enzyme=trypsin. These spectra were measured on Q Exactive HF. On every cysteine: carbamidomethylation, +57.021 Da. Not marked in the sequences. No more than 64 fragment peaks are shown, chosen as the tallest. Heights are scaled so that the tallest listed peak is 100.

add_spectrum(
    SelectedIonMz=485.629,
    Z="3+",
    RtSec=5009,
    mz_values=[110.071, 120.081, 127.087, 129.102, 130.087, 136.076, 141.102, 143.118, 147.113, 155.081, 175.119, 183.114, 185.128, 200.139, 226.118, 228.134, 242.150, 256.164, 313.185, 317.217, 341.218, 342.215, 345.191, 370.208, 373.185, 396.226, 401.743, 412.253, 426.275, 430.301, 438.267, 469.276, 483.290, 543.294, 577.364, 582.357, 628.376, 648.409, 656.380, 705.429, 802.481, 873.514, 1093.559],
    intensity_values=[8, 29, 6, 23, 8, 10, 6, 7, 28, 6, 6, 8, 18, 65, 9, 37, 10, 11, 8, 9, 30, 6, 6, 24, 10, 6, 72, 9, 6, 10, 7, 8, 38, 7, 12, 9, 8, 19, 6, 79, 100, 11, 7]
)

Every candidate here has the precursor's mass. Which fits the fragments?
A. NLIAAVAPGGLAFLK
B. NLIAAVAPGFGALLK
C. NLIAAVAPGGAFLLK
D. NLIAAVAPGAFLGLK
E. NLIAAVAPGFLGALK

Candidate D, NLIAAVAPGAFLGLK.

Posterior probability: 99%
Ion assignments:
  120.081 imm(F)
  127.087 int. PG-CO
  129.102 y1-H2O
  130.087 y1-NH3
  147.113 y1
  155.081 int. PG
  185.128 int. IA
  200.139 a2
  226.118 int. APG
  228.134 b2
  242.150 int. AAV
  256.164 int. IAA
  313.185 int. AAVA
  317.217 y3
  341.218 b3
  373.185 int. PGAF
  401.743 y8^2
  412.253 b4
  430.301 y4
  483.290 b5
  543.294 int. PGAFLG
  577.364 y5
  582.357 b6
  648.409 y6
  705.429 y7
  802.481 y8
  873.514 y9